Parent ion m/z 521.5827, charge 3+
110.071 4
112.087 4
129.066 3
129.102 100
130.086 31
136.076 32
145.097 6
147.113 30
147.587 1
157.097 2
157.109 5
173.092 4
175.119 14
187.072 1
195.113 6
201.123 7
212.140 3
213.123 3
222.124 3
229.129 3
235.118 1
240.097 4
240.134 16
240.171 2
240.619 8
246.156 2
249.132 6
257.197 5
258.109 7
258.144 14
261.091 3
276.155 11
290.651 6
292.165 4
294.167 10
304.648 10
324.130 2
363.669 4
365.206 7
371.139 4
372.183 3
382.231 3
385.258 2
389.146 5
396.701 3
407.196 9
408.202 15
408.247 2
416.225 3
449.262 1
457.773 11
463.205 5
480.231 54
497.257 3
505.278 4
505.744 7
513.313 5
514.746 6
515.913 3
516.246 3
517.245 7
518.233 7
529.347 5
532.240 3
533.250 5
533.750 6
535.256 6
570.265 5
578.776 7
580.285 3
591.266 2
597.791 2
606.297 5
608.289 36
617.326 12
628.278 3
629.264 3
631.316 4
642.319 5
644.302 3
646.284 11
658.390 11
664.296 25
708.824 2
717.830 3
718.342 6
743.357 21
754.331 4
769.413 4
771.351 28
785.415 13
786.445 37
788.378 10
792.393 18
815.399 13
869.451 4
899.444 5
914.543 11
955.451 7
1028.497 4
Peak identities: 147.11 y1; 276.16 y2; 407.20 y3; 535.26 y4; 664.30 y5; 792.39 y6; 396.70 y6(2+); 955.45 y7; 294.17 b2; 147.59 b2(2+); 365.21 b3; 480.23 b4; 240.62 b4(2+); 608.29 b5; 304.65 b5(2+); 771.35 b6; 899.44 b7; 1028.50 b8; 514.75 b8(2+); 578.78 b9(2+); 644.30 b10(2+); 708.82 b11(2+); 129.10 y1-18; 130.09 y1-17; 258.14 y2-18; 517.25 y4-18; 518.23 y4-17; 646.28 y5-18; 533.25 y8-18(2+); 533.75 y8-17(2+); 463.21 b4-17; 591.27 b5-17; 754.33 b6-17; 505.74 b8-18(2+); 570.27 b9-17(2+); 743.36 a6; 515.91 precursor-17(3+); 187.07 internal AD; 240.10 internal EQ-18; 258.11 internal EQ; 261.09 internal ME; 292.17 internal YK; 324.13 internal HAD; 371.14 internal EQM-18; 389.15 internal EQM; 110.07 Imm-H; 112.09 Imm-R-17; 136.08 Imm-Y; 516.25 precursor-17(3+) isotope
Candidate peptides: {"RHADQYKEQMEK": 0.99}
Mods: none | Theoretical neutral mass: 1561.7307 Da | Share of listed intensity explained: 66% | Protein match: Myosin-10 (Myh10, Q61879) | Protein positions: 1863-1874 | Observed mass: 1561.726 Da

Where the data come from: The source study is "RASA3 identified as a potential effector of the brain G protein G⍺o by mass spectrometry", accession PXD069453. The sample was sourced from Mus musculus. Sample conditions: material: whole brain lysate immunoprecipitate; treatment: anti-Gαo IP, GTPγS; dose: 100 µM nucleotide; extract: gel plug in-gel tryptic digest. The proteins underwent trypsin digestion. Data were collected with HCD fragmentation on Q Exactive Plus.